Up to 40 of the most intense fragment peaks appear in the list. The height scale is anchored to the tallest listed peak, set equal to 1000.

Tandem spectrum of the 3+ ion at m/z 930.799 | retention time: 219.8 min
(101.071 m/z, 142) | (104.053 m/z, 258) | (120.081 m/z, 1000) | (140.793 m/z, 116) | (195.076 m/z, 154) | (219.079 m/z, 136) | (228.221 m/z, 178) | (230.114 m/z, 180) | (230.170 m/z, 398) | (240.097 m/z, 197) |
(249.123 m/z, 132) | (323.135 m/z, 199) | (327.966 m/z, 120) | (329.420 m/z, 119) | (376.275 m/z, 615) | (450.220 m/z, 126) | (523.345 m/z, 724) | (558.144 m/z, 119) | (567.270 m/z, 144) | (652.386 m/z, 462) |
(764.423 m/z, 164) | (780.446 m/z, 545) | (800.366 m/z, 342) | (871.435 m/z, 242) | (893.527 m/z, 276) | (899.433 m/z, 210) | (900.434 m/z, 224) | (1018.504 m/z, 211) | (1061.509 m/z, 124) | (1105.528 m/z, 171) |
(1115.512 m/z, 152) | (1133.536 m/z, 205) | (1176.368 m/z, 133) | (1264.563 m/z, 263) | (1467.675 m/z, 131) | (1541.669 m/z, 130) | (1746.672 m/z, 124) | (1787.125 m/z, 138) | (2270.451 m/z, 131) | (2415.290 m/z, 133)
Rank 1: RAEGANSNVFSMFEQTQIQEFK[+229.1629] - fairly confident
Mods: a TMT 6/10/11-plex tag on K22
Monoisotopic mass: 2789.3646 Da
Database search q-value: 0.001
Source protein: Myosin regulatory light chain 2, ventricular/cardiac muscle isoform (MYL2, Q7M2V4)
Residues: 9-30
Precursor neutral mass: 2789.375 Da
Order not shown by the fragments: R1-N8, F10-S11, F13-Q17
Identified fragments: 101.071: Imm-Q, 104.053: Imm-M, 120.081: Imm-F, 219.079: internal SM, 230.114: internal QT, 230.170: intact tag, 376.275: y1+, 450.220: b9++, 523.345: y2+, 567.270: b11++, 652.386: y3+, 780.446: y4+, 800.366: b8+, 871.435: a9+, 893.527: y5+, 899.433: b9+, 900.434: b9+ iso1, 1115.512: b11-H2O+, 1133.536: b11+, 1264.563: b12+

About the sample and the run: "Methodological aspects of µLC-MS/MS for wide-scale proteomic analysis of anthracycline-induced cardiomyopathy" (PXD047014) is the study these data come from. Source organism: Oryctolagus cuniculus. Experimental condition: strain: New Zealand White; material: left ventricular myocardium; tmt channels: daunorubicin-treated and saline control, 3 animals each. For digestion, trypsin was used. Which instrument and fragmentation? Q Exactive and HCD.